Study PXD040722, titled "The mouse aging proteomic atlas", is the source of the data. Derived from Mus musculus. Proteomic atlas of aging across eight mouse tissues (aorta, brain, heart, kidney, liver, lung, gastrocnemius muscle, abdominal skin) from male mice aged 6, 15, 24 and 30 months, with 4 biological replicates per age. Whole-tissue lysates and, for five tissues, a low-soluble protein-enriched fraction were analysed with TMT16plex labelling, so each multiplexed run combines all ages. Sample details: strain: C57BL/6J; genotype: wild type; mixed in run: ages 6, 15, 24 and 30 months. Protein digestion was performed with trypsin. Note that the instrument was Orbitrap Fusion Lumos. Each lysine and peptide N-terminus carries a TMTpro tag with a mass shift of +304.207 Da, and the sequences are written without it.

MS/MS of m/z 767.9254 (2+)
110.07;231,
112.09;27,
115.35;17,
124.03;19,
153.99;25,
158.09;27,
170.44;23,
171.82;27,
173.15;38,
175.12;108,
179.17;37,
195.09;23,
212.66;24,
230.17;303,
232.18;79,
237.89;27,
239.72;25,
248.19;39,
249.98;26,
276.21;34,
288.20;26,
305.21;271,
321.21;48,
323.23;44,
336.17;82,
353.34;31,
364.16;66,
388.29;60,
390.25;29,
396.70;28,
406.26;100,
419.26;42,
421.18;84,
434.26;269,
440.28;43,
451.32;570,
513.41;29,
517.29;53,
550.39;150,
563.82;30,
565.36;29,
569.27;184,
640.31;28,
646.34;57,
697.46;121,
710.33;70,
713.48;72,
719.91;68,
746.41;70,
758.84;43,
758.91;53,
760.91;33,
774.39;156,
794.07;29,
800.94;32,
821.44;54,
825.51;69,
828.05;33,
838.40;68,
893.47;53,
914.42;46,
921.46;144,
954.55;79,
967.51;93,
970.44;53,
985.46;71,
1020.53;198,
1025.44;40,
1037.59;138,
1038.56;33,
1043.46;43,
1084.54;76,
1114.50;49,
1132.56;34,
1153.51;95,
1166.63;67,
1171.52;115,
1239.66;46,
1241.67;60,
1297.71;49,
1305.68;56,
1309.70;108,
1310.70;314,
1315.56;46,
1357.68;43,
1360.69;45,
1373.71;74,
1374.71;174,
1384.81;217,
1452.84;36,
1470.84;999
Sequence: EM[+15.9949]EQFVK
Certainty: almost certain
Mods: oxidation on M2; Precursor error: +0.3 ppm; Share of listed intensity explained: 33%; Cleavages seen: 6 of 6; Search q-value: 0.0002; Measured neutral mass: 1533.836 Da
Peak identities:
* 305.21 = intact tag
* 406.26 = a1
* 434.26 = b1
* 451.32 = y1
* 517.29 = b2-CH4SO
* 550.39 = y2
* 646.34 = b3-CH4SO
* 697.46 = y3
* 710.33 = b3
* 758.91 = prec-H2O(2+)
* 774.39 = b4-CH4SO
* 825.51 = y4
* 838.40 = b4
* 921.46 = b5-CH4SO
* 954.55 = y5
* 985.46 = b5
* 1020.53 = b6-CH4SO
* 1037.59 = y6-CH4SO
* 1084.54 = b6